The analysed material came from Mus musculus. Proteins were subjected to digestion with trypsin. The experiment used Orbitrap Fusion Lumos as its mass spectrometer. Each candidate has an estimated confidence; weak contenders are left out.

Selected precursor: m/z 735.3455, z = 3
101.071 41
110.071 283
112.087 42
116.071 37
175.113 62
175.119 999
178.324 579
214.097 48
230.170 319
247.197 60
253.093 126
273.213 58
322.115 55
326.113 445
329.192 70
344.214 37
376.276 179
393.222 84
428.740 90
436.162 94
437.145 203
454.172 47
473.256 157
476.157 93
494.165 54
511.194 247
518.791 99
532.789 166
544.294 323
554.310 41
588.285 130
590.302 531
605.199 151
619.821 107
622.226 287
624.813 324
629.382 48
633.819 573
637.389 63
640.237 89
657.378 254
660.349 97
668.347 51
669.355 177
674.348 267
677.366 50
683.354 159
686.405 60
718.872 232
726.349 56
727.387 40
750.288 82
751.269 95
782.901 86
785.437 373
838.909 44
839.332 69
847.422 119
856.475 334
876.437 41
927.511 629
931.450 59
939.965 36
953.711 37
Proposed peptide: [TMT6plex]-NEAIQAAHDSVAQEGQC[Trioxidation]R, 90%
Mods: a TMT 6/10/11-plex tag on the N-terminus and trioxidation on C17
Mass error: +0.9 ppm
Bonds covered: 17 of 17
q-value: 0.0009
Protein: Ubiquitin carboxyl-terminal hydrolase isozyme L1 (Uchl1, Q9R0P9)
Protein positions: 136-153
Taxon: Mus musculus
Measured neutral mass: 2203.015 Da
Marked peaks:
y1: 175.119
b7: 927.511
b10^2: 633.819
b9^2: 590.302
y2: 326.113
b5: 785.437
b6: 856.475
b10-H2O^2: 624.813
b3: 544.294
whole tag: 230.170
y5-H2O: 622.226
imm. H: 110.071
b11-H2O^2: 674.348
b4: 657.378
y4: 511.194
b12^2: 718.872
y3-NH3: 437.145
b8^2: 532.789
b11^2: 683.354
b2: 473.256
internal HD: 253.093
b14^2: 847.422
y6-NH3: 751.269
y3-H2O: 436.162
y5: 640.237
b13^2: 782.901
y6-H2O: 750.288
y7: 839.332
b16-NH3^2: 931.450
y4-NH3: 494.165
a4: 629.382
y3: 454.172
b14-NH3^2: 838.909
imm. R-NH3: 112.087
imm. Q: 101.071
b1: 344.214
b16^2: 939.965